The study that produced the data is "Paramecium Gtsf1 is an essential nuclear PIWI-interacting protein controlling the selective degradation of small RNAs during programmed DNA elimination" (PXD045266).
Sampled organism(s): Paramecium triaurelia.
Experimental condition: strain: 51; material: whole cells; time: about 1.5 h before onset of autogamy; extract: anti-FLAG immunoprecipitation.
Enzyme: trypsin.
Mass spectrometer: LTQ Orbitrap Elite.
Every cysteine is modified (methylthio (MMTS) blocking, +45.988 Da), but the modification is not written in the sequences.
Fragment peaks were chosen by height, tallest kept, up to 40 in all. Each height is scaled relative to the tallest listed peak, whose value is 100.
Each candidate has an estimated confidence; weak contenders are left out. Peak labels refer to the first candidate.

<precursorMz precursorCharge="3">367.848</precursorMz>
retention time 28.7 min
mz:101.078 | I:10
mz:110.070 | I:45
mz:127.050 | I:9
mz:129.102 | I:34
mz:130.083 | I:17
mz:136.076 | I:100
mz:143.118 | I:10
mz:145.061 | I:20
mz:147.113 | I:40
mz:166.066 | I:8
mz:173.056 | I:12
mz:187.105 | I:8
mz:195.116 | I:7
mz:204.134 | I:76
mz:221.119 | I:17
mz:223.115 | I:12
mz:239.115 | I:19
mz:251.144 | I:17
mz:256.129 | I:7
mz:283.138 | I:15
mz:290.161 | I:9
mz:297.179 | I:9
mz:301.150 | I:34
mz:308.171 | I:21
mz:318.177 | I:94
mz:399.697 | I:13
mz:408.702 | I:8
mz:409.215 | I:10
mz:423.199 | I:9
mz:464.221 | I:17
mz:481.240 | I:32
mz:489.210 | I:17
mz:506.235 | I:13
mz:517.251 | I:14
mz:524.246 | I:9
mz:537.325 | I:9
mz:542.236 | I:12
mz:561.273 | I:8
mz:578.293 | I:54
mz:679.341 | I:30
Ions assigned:
m/z 110.070: Imm-H
m/z 129.102: y1-H2O+
m/z 136.076: Imm-Y
m/z 145.061: a2+
m/z 147.113: y1+
m/z 173.056: b2+
m/z 187.105: y2-NH3+
m/z 204.134: y2+
m/z 239.115: int(HT)
m/z 301.150: y3-NH3+
m/z 308.171: int(GIH)
m/z 318.177: y3+
m/z 399.697: y7-H2O++
m/z 408.702: y7++
m/z 423.199: b4+
m/z 481.240: y4+
m/z 506.235: b5-H2O+
m/z 524.246: b5+
m/z 578.293: y5+
m/z 679.341: y6+
Candidate: DGIHTPYNGK
Match probability: 0.99
PTMs: none | Chemical formula: C48H72N14O16 | Bonds covered: 8 of 9 | Order not shown by the fragments: D1-G2